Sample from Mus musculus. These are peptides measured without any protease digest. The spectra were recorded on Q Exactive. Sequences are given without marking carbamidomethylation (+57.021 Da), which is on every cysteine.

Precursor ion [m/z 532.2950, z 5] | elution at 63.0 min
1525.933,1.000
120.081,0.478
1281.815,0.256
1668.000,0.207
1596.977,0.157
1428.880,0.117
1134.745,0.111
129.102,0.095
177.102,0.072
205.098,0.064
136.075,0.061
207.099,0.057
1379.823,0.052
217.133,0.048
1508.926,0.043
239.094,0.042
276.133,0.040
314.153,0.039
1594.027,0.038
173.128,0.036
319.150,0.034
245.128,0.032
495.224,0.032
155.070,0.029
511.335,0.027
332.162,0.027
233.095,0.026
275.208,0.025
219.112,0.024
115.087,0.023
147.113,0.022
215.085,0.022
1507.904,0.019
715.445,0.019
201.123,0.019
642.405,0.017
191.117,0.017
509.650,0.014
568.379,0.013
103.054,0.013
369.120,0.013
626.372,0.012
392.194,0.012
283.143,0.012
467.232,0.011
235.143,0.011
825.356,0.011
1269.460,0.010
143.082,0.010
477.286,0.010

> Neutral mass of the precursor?
It comes to 2656.439 Da, via (m/z − 1.00728) × 5.

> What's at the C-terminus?
The residue is lysine (K).

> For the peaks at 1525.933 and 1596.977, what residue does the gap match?
A difference of 71.044 is observed; it matches alanine (A), residue mass 71.037.

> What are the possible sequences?
MTVYFGSGFAAPFFIVRHQLLKK
Certainty: near certain

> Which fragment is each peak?
1525.93 -> y12, 120.08 -> Imm-F, 1281.82 -> y10, 1668.00 -> y14, 1596.98 -> y13, 1428.88 -> y11, 1134.75 -> y9, 129.10 -> y1-H2O, 205.10 -> a2, 136.08 -> Imm-Y, 217.13 -> internal-PF-CO, 276.13 -> internal-GFA, 314.15 -> b3-H2O, 173.13 -> internal-TV-CO, 245.13 -> internal-PF, 495.22 -> b4, 511.34 -> y8++, 332.16 -> b3, 233.10 -> b2, 275.21 -> y2, 219.11 -> internal-FA, 115.09 -> internal-AA-CO, 147.11 -> y1, 215.09 -> b2-H2O, 201.12 -> internal-TV, 191.12 -> internal-FA-CO, 392.19 -> internal-PFF, 467.23 -> a4, 825.36 -> b8-H2O, 143.08 -> internal-AA